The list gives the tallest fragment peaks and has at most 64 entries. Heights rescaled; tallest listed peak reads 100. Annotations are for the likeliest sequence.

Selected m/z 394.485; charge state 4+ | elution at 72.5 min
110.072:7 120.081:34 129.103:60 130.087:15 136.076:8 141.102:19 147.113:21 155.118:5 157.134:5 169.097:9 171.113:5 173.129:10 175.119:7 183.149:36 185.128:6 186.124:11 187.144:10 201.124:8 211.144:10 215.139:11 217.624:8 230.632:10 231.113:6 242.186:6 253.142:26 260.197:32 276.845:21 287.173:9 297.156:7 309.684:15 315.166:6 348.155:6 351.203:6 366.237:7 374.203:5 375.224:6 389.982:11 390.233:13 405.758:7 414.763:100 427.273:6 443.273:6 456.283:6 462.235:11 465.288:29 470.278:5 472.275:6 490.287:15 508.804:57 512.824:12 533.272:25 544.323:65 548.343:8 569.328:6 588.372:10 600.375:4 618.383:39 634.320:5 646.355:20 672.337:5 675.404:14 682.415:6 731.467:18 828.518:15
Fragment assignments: 120.08 (imm(F)), 129.10 (y1-H2O), 130.09 (y1-NH3), 147.11 (y1), 157.13 (int(AL-CO)), 169.10 (b2-NH3), 183.15 (int(PI-CO)), 185.13 (int(AL)), 186.12 (b2), 187.14 (int(LT-CO)), 211.14 (int(PI)), 215.14 (int(LT)), 242.19 (y2-H2O), 260.20 (y2), 276.85 (y7^3+), 287.17 (a3), 297.16 (b3-H2O), 315.17 (b3), 348.16 (int(EFA)), 366.24 (y6^2+), 374.20 (b7^2+), 389.98 (prec-H2O^4+), 390.23 (prec-H2O^4+ iso1), 405.76 (y7-H2O^2+), 414.76 (y7^2+), 456.28 (y8-H2O^2+), 462.24 (b4), 465.29 (y8^2+), 472.28 (y4-H2O), 490.29 (y4), 512.82 (y9-H2O^2+), 533.27 (b5), 548.34 (y10-H2O^2+), 569.33 (int(PIKTE)), 600.38 (y5-H2O), 618.38 (y5), 646.36 (b6), 682.42 (int(PIKTEL)), 731.47 (y6), 828.52 (y7)
Rank 1: GKEFALTPIKTELK (confidence 99%)
Modifications: none
Elemental formula: C73H123N17O21
Monoisotopic mass: 1573.9079 Da
Intensity explained: 68%
Cleavages seen: 11 of 13
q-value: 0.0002
From protein: Regulator of chromosome condensation (Rcc1, P25171)
Taxon: Drosophila melanogaster
Stretches of unproven order: G1-K2, T11-E12

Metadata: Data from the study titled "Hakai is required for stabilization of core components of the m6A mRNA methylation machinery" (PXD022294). Biological source: Drosophila melanogaster. Sample details: strain: S2R+; material: cells; silac mix: Hakai knockdown (heavy) vs lacZ control knockdown (light), forward. The protease used was trypsin. Setup: Q Exactive Plus, HCD.